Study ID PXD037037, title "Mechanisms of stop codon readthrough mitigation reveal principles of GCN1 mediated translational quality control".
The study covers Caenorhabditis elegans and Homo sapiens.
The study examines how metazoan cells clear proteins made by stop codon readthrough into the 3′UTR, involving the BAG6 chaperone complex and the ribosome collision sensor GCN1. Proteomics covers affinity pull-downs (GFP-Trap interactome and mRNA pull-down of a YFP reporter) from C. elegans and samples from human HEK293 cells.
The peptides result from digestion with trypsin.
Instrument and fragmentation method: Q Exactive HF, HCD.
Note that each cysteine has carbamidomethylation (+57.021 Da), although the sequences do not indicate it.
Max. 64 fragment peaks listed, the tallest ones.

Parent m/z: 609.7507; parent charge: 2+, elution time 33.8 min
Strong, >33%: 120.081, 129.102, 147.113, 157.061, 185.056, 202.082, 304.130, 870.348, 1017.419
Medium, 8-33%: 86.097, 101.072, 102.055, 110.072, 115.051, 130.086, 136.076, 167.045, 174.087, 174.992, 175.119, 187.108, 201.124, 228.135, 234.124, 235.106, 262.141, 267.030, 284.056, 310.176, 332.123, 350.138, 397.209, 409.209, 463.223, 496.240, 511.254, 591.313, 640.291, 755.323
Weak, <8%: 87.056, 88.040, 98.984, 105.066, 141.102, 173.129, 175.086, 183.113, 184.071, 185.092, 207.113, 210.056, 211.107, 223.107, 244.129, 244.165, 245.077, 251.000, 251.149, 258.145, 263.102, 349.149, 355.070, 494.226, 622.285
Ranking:
  SNFDDENSYK (confidence 99%)
Mods: none; Calculated mass: 1217.4837 Da; Share of listed intensity explained: 58%; Protein: C-type LECtin (clec-63, O45444); Protein positions: 262-271; Organism: Caenorhabditis elegans; Residues whose order the peaks leave open: S1-N2
Labelled peaks:
- b2, 202.08
- imm F, 120.08
- y1, 147.11
- y1-H2O, 129.10
- y7, 870.35
- b2-NH3, 185.06
- y8, 1017.42
- y6, 755.32
- y1-NH3, 130.09
- imm Y, 136.08
- y2, 310.18
- y3, 397.21
- y5, 640.29
- a2, 174.09
- y4, 511.25
- internal FD-CO, 235.11
- imm E, 102.06
- b3-NH3, 332.12
- internal FD, 263.10
- b2-H2O, 184.07
- imm N, 87.06
- internal DE, 245.08
- y4-NH3, 494.23
- b3, 349.15
- imm D, 88.04
- y5-H2O, 622.29